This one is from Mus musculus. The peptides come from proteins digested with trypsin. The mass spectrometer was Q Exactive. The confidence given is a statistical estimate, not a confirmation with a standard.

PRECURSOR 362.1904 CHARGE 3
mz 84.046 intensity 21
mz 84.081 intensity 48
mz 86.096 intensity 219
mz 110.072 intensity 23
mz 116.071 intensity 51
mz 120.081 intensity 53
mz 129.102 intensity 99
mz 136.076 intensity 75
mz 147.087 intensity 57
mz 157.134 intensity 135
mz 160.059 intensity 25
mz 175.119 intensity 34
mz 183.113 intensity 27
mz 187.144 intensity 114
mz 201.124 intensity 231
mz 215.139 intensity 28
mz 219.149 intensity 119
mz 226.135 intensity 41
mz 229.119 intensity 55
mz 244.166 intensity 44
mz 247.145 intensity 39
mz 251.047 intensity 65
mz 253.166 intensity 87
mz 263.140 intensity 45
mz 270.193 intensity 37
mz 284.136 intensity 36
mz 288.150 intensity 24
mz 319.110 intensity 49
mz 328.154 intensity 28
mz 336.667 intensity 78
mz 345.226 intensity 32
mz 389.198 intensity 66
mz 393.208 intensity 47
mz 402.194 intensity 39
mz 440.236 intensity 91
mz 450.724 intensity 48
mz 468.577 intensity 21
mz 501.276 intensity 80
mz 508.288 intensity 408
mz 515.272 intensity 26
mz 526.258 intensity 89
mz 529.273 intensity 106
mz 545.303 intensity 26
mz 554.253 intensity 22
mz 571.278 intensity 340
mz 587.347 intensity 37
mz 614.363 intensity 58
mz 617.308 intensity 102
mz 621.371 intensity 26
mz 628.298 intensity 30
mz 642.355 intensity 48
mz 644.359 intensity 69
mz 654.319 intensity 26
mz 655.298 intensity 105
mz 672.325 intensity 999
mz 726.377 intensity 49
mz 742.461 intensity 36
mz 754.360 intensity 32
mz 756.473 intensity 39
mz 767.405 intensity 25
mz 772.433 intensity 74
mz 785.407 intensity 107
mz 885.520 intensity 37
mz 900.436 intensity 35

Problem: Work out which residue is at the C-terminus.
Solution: Residue: glutamine (Q).

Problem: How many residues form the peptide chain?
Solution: Length: 9 residues.

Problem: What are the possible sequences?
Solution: {"ALDLTMRHQ": 0.99}

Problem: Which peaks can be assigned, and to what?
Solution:
86.096: immonium L/I
110.072: immonium H
157.134: a2+
187.144: internal LT-CO
201.124: internal LD-CO
215.139: internal LT
229.119: internal LD
284.136: y2+
288.150: internal MR
328.154: y5-NH3++
336.667: y5++
389.198: internal TMR
393.208: y6++
440.236: y3+
450.724: y7++
526.258: internal TMRH
554.253: y4-NH3+
571.278: y4+
654.319: y5-H2O+
655.298: y5-NH3+
672.325: y5+
767.405: y6-H2O+
785.407: y6+
900.436: y7+

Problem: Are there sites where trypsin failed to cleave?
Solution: Missed sites: 1, after R7.

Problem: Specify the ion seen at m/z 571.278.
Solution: The signal at m/z 571.278 is annotated y4+: the last 4 residues (MRHQ), charge 1+.

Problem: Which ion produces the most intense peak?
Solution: Ion y5+ is the peak at m/z 672.325: the last 5 residues (TMRHQ), charge 1+.